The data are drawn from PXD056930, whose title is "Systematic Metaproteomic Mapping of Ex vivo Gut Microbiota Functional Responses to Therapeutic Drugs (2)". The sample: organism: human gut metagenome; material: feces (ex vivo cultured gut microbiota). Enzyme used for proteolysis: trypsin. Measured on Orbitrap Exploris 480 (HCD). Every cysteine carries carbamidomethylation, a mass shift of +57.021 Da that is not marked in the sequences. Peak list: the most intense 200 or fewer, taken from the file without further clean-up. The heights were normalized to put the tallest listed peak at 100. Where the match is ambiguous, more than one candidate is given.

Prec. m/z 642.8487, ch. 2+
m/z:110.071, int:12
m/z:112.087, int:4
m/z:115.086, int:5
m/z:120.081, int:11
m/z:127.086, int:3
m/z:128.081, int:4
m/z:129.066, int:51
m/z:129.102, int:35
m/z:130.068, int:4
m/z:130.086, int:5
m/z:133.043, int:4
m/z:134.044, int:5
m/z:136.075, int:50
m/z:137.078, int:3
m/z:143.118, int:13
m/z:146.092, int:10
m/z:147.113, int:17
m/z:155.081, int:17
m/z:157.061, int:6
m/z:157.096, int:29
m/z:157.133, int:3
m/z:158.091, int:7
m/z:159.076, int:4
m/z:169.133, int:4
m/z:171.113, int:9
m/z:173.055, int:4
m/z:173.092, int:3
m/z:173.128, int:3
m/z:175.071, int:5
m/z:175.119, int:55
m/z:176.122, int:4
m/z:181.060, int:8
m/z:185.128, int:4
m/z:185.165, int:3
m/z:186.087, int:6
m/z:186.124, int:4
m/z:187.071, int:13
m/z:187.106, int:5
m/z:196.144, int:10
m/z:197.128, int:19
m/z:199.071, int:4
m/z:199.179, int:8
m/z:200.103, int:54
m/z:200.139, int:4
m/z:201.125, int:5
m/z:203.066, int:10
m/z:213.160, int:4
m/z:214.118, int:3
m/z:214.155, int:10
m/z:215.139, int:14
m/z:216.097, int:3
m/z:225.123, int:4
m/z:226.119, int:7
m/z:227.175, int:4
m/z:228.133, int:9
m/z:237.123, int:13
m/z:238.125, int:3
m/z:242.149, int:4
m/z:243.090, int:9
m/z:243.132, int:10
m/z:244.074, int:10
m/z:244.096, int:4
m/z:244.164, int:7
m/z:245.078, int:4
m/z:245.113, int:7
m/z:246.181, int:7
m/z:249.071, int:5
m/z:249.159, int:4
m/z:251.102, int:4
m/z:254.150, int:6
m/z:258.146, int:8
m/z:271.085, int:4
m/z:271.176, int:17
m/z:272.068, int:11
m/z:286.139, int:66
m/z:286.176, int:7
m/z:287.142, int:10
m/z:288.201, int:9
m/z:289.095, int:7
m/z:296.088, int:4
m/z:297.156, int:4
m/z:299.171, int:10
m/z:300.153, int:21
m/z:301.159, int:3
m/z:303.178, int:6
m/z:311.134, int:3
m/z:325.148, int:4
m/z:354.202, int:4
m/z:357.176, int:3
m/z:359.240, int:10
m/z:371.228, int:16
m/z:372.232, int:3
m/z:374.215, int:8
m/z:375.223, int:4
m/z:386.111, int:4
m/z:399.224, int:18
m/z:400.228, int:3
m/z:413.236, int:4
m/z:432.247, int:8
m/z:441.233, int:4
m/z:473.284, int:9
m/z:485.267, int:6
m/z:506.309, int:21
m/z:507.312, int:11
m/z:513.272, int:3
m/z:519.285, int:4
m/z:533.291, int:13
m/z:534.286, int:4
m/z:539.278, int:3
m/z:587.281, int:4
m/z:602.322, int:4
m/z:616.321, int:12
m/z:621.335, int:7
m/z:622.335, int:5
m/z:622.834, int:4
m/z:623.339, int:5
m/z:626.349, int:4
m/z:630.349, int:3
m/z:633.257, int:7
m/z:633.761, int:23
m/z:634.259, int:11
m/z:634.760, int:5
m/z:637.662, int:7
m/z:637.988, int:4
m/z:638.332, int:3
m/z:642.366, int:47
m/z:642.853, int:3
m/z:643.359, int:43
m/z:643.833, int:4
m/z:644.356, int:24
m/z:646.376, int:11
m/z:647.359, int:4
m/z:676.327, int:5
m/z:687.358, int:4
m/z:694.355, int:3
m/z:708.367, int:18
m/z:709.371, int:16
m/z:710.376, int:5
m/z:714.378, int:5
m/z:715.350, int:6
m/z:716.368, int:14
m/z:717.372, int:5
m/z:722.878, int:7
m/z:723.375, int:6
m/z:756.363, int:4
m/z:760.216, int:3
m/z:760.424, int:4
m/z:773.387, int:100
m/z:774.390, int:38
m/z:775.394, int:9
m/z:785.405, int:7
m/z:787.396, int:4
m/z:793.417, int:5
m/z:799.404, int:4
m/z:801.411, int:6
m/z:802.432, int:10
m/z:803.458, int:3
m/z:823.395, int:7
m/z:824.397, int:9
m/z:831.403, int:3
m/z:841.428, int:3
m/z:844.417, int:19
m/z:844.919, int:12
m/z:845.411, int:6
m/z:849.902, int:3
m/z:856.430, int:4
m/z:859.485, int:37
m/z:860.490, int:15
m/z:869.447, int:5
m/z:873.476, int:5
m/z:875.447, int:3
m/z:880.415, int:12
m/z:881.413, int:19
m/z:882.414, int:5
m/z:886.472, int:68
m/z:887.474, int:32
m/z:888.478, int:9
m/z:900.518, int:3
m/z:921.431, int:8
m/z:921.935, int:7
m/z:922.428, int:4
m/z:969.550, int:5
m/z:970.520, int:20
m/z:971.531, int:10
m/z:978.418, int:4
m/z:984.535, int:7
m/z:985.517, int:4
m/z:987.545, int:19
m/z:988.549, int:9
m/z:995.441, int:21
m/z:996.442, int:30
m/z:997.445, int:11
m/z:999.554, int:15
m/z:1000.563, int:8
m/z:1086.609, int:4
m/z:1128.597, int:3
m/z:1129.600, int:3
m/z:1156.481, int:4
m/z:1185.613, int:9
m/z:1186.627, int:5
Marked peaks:
  175.119 y1
  303.178 y2
  374.215 y3
  473.284 y4
  602.322 y5
  716.368 y6
  773.387 y7
  886.472 y8
  999.554 y9
  1128.597 y10
  1185.613 y11
  157.096 b2
  286.139 b3
  399.224 b4
  158.091 y1-NH3
  756.363 y7-NH3
  869.447 y8-NH3
  129.102 a2
  258.146 a3
  371.228 a4
  299.171 int. VAQ
  300.153 int. GEI
  413.236 int. GEII
  112.087 immonium R-NH3
  176.122 y1 isotope
  287.142 b3 isotope
  301.159 int. GEI isotope
  372.232 a4 isotope
  400.228 b4 isotope
  717.372 y6 isotope
  774.390 y7 isotope
  775.394 y7 2nd isotope
  887.474 y8 isotope
  888.478 y8 2nd isotope
  1000.563 y9 isotope
  1129.600 y10 isotope
Suggested sequence: VGEIIGNEVAQR, probability 0.99
PTMs: none | Theoretical neutral mass: 1283.6834 Da | Precursor mass error: -0.4 ppm | Cleavages seen: 11 of 11 | Residues the ladder does not order: none